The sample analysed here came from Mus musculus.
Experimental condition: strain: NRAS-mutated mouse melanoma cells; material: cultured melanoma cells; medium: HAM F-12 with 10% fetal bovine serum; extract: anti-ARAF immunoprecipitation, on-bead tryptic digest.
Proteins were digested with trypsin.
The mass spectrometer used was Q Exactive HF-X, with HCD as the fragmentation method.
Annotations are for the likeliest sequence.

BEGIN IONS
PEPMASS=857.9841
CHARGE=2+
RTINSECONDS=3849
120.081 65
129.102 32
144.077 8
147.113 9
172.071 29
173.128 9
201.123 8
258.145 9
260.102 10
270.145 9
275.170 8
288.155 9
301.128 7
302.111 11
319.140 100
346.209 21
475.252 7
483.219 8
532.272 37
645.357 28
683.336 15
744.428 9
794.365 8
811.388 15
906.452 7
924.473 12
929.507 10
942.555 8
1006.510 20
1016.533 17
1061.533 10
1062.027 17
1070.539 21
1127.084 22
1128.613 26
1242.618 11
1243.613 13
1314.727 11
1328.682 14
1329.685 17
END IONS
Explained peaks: 129.102 = y1-H2O, 147.113 = y1, 173.128 = a2, 201.123 = b2, 270.145 = b3-H2O, 288.155 = b3, 942.555 = y8, 1128.613 = y9, 1314.727 = y11
Interpretation: SLSLSVWNQQVLGRK (confidence 0.90)
Molecular formula: C76H127N23O22
Bond coverage: 6 of 14
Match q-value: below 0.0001
Protein match: Mediator of RNA polymerase II transcription subunit 14 (Med14, A2ABV5)
Residues whose order the peaks leave open: S1-L2, S5-V6, N8-R14